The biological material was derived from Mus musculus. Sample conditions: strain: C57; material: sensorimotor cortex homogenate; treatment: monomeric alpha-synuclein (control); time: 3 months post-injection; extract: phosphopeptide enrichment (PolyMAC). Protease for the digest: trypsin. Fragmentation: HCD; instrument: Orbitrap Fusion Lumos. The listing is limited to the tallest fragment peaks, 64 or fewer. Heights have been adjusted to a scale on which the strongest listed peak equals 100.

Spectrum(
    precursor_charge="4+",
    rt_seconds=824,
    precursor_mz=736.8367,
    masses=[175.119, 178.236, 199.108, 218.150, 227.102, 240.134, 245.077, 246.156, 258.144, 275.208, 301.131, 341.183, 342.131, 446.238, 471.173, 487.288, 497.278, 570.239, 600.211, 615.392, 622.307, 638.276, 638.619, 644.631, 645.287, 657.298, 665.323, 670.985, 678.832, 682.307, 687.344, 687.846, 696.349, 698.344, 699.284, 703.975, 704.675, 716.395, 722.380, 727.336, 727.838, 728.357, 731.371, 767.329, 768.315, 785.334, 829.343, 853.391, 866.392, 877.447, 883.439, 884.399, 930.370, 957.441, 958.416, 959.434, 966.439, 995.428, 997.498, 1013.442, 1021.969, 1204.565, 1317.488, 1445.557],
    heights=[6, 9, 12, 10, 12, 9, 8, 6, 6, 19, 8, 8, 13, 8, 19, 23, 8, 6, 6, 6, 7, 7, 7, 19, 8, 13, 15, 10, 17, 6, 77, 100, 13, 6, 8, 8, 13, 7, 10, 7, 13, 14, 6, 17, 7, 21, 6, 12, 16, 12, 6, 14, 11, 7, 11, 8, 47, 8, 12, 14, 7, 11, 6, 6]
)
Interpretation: EGKPEDEVEPEDEEKSDEEEKPDKK (very likely)
Modifications: none; Calculated mass: 2943.2993 Da; Error: +6.2 ppm; Intensity explained: 36%; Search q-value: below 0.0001; Protein match: Transcription elongation factor A (SII)-like 6 (Tceal6, Q9DB24); Taxon: Mus musculus; Order taken from the database: E1-E7, P10-E11, D12-K15, S16-K21, P22-D23
Matched peaks:
966.439 → y16^2+
487.288 → y4
785.334 → b7
644.631 → y16^3+
471.173 → internal PEDE
275.208 → y2
767.329 → b7-H2O
866.392 → b8-H2O
884.399 → b8
1013.442 → b9
342.131 → internal PED
853.391 → y14^2+
1204.565 → y10
995.428 → b9-H2O
341.183 → internal KPD
699.284 → internal PEDEVE
638.276 → b6-H2O
957.441 → y16-H2O^2+
768.315 → b7-NH3
1021.969 → y17-H2O^2+
570.239 → internal PEDEV